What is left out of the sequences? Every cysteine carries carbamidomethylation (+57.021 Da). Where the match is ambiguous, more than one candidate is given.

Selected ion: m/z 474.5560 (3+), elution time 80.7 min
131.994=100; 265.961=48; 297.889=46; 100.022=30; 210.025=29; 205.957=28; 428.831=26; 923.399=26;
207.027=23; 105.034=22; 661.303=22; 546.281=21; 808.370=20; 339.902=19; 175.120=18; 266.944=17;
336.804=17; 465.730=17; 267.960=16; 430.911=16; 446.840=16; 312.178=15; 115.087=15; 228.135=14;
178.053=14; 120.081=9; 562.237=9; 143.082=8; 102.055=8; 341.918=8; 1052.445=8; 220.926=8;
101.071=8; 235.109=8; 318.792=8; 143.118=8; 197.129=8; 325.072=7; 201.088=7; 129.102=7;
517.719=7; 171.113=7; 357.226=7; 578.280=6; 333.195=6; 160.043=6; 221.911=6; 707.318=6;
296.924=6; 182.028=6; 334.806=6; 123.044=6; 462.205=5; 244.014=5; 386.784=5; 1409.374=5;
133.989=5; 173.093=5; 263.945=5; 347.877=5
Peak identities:
101.07	a2
102.06	Imm-E
120.08	Imm-F
175.12	y1
228.14	b3
312.18	y2
462.21	y7++
517.72	y8-H2O++
546.28	y4
562.24	y9++
661.30	y5
808.37	y6
923.40	y7
1052.45	y8
Sequence: GAVAAEDFDSFHR
Reliability: 0.90
Competing matches: nothing close
Error: +6.3 ppm | Share of listed intensity explained: 22% | Bonds covered: 9 of 12 | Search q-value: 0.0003 | Order taken from the database: G1-V3, S10-F11

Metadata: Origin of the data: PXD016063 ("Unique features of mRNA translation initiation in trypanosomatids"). Species listed for the study: Leishmania tarentolae and Trypanosoma cruzi strain CL Brener. Proteins were cut into peptides with trypsin. For these measurements the instrument was Q Exactive.